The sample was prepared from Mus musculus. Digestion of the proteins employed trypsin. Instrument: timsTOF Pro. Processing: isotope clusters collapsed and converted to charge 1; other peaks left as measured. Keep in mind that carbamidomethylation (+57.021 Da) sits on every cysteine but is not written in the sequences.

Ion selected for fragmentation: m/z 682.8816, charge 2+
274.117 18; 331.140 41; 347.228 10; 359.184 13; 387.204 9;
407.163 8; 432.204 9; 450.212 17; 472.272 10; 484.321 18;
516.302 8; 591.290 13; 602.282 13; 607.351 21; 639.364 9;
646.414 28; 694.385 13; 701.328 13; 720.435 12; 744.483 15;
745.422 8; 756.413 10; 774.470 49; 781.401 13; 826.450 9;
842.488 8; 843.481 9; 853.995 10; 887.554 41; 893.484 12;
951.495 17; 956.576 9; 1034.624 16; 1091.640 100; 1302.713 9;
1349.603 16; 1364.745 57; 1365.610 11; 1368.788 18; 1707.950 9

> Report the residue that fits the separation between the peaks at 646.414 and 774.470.
The gap equals 128.056 and corresponds to glutamine (Q), which has a residue mass of 128.059.

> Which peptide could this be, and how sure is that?
  SWGFLQSLVSIK (prob. 99%)

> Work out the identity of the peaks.
274.117 -> b2; 331.140 -> b3; 347.228 -> y3; 591.290 -> b5; 639.364 -> y11^2; 646.414 -> y6; 774.470 -> y7; 887.554 -> y8; 1034.624 -> y9; 1091.640 -> y10; 1364.745 -> prec

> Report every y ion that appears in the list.
y3, y6, y7, y8, y9, y10 and y11.

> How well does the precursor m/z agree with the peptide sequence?
theoretical_mz=682.8823; error=-1.0 ppm.

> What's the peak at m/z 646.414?
The peak at m/z 646.414 is y6: the last 6 residues (SLVSIK), charge 1+.